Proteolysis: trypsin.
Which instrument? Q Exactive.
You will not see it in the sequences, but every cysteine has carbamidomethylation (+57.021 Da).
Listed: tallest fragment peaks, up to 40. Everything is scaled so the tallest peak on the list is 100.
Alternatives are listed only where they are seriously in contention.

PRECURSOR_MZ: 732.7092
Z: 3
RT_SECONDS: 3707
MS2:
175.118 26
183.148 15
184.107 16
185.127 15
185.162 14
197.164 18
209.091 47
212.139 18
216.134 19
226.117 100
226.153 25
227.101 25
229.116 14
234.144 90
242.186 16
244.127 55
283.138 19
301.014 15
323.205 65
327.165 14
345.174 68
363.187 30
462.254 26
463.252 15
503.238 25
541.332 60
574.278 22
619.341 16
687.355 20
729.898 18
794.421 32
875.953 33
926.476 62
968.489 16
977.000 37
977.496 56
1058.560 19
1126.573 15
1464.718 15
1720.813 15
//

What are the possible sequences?
DKTTYEIMRPESIGLVESK
How sure: 99%
Alternative assignments: none in contention

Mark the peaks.
226.117 (b2-H2O), 234.144 (y2), 345.174 (b3), 926.476 (y16²⁺), 977.496 (y17²⁺ M+1), 244.127 (b2), 977.000 (y17²⁺), 875.953 (y15²⁺), 794.421 (y14²⁺), 363.187 (y3), 462.254 (y4), 227.101 (b2-NH3), 216.134 (a2), 1058.560 (y10), 729.898 (y13²⁺), 968.489 (y17-NH3²⁺), 229.116 (internal VE), 327.165 (b3-H2O)

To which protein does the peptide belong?
2-isopropylmalate synthase (leuA, A0A0K2G8K3), residues 307 to 325.